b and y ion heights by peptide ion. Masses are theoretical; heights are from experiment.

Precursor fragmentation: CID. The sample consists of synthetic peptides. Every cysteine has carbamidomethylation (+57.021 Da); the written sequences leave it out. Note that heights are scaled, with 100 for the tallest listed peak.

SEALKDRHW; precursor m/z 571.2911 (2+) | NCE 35
205.097	6	y1
217.082	33	b2
288.119	54	b3
307.146	1	y4^2+
342.156	13	y2
371.193	9	y5^2+
400.717	2	b7^2+
401.203	13	b4
427.735	23	y6^2+
463.254	100	y7^2+
469.246	85	b8^2+
498.257	46	y3
527.775	7	y8^2+
529.298	3	b5
613.284	58	y4
644.325	29	b6
741.379	56	y5
800.426	19	b7
854.463	14	y6
925.500	11	y7
937.485	16	b8

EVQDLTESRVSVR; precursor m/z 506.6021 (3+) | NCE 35
175.119	1	y1
181.113	1	y3^2+
229.118	2	b2
230.648	1	y4^2+
274.187	1	y2
308.698	3	y5^2+
352.214	16	y6^2+
357.177	1	b3
361.219	9	y3
416.735	57	y7^2+
460.288	12	y4
467.259	100	y8^2+
472.204	1	b4
523.801	20	y9^2+
529.759	1	b9^2+
579.293	1	b10^2+
581.315	65	y10^2+
585.288	1	b5
616.389	1	y5
645.344	42	y11^2+
672.344	1	b12^2+
686.336	1	b6
694.878	1	y12^2+
703.421	1	y6
815.378	1	b7
832.464	1	y7
902.410	1	b8
1058.511	1	b9

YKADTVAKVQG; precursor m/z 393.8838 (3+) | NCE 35
182.105	1	b3^2+
204.098	1	y2
216.134	1	y4^2+
239.618	1	b4^2+
251.653	10	y5^2+
290.142	4	b5^2+
292.166	3	b2
301.187	8	y6^2+
303.166	3	y3
339.676	62	b6^2+
351.711	1	y7^2+
363.203	6	b3
375.195	8	b7^2+
431.261	8	y4
439.243	1	b8^2+
478.230	3	b4
488.777	4	b9^2+
502.298	100	y5
508.790	1	y10^2+
552.806	22	b10^2+
579.277	20	b5
601.367	3	y6
678.346	6	b6
702.414	1	y7
749.383	1	b7
877.478	1	b8
976.546	1	b9

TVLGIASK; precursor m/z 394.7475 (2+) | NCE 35
147.113	1	y1
201.123	31	b2
209.637	1	y4^2+
234.145	1	y2
238.147	1	y5^2+
294.689	1	y6^2+
305.182	2	y3
314.207	5	b3
344.224	1	y7^2+
371.229	1	b4
418.266	1	y4
475.287	12	y5
484.313	1	b5
555.350	1	b6
588.372	100	y6
642.382	1	b7
687.440	1	y7